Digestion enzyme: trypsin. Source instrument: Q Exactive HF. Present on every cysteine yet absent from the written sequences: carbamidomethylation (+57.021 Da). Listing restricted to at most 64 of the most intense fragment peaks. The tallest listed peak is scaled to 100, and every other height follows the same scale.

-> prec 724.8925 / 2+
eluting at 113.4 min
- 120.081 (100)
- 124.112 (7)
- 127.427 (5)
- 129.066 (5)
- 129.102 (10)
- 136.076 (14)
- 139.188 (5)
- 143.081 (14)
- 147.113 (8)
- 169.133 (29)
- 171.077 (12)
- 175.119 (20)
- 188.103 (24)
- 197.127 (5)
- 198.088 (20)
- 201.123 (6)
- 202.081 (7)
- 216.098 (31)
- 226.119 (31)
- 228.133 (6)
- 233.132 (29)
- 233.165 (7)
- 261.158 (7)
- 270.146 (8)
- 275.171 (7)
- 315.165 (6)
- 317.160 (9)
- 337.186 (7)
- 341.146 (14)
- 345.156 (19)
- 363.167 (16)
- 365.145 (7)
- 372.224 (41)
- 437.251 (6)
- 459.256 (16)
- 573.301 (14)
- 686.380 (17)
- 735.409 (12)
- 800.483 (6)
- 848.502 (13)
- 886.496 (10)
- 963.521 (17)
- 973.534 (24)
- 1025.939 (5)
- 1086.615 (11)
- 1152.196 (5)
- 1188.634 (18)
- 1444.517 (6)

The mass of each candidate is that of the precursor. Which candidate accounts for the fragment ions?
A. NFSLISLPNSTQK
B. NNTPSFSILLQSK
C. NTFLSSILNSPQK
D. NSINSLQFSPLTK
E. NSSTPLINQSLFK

The answer is NTFLSSILNSPQK, option C. b and y ion matches: 2 for A, 1 for B, 11 for C, 3 for D and 2 for E.

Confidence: almost certain, 99%
What each peak is: 147.11 y1 | 275.17 y2 | 372.22 y3 | 459.26 y4 | 573.30 y5 | 686.38 y6 | 886.50 y8 | 973.53 y9 | 1086.62 y10 | 216.10 b2 | 363.17 b3 | 129.10 y1-H2O | 198.09 b2-H2O | 345.16 b3-H2O | 188.10 a2 | 201.12 LS internal | 202.08 NS internal | 226.12 PQ internal | 228.13 LN internal | 233.17 FL-CO internal | 261.16 FL internal | 315.17 LNS internal | 120.08 F immonium